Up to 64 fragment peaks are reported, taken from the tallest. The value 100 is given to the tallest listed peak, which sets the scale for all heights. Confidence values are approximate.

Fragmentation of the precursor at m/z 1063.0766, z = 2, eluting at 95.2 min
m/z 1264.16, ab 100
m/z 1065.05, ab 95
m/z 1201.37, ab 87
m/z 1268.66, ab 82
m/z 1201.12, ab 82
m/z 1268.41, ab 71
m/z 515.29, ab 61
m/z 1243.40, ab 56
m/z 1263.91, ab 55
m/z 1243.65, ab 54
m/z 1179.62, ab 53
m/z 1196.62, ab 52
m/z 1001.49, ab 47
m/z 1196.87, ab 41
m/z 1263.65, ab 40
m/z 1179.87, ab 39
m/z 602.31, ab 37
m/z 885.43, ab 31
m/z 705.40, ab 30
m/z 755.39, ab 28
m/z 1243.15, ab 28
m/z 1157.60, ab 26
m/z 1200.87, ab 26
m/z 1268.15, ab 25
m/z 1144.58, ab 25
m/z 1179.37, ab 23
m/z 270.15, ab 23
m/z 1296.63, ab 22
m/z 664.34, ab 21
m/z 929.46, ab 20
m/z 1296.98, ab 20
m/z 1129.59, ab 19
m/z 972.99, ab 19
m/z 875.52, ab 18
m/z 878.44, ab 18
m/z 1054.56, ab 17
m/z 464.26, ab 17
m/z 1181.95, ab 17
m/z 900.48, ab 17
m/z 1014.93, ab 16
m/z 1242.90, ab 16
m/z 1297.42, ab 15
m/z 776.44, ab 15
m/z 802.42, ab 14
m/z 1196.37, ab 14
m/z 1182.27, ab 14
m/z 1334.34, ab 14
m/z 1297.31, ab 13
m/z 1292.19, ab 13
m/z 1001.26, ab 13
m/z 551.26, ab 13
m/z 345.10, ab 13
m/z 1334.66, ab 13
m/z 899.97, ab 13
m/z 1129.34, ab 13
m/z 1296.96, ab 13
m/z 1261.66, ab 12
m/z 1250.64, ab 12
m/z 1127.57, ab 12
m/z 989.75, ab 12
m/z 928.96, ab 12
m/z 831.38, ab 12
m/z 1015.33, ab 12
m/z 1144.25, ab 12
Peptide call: NLVHQLAVSLEELYNGAVR (very likely)
PTMs: none
Elemental formula: C94H153N27O29
Cleavages seen: 5 of 18
Observed mass: 2124.139 Da
Order not fixed by the main ion series: N1-V3, Q5-L6, S9-R19
Assignments: 705.40 is b6, 875.52 is b8, 1054.56 is p-NH3^2, 464.26 is b4, 900.48 is y16^2 isotope, 776.44 is b7, 899.97 is y16^2, 1250.64 is y11

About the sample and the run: organism=Adineta vaga. Conditions of this sample: material: whole animal soluble protein extract. Proteolysis: trypsin. Instrument = timsTOF Pro.